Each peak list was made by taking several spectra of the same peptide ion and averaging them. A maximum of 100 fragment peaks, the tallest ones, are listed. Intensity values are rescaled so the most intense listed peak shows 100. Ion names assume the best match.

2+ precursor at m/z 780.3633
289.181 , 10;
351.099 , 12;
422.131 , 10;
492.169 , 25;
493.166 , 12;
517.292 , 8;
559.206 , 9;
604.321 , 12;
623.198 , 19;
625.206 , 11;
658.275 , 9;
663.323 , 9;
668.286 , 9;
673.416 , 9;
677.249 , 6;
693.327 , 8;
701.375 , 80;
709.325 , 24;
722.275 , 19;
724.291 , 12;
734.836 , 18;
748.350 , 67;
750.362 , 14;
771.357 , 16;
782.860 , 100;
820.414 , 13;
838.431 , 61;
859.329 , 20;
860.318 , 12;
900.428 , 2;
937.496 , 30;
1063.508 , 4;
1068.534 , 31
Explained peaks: 289.181 [y3 +AAK] | 517.292 [y5 +EV] | 604.321 [y6 +S] | 701.375 [y7 +P] | 838.431 [y8 +H] | 937.496 [y9 +V] | 1068.534 [y10 +M] | 663.323 [y13++ +DAA] | 492.169 [b5] | 623.198 [b6 +M] | 722.275 [b7 +V] | 859.329 [b8 +H] | 820.414 [y8-H2O] | 559.206 [b6-CH4SO] | 658.275 [b7-CH4SO] | 748.350 [precursor-CH4SO++] | 771.357 [precursor-H2O++] | 493.166 [b5 M+1] | 860.318 [b8 M+1]
Shortlist:
  M(+15.99)SDAAMVHPSEVAAK [near certain]
Mods: oxidation on M1
Matched intensity: 66%
Bond coverage: 8 of 14
Stretches of unproven order: M1-S2, D3-A5, E11-V12, A13-K15

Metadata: Organism: Zea mays. Fragmentation type: CID.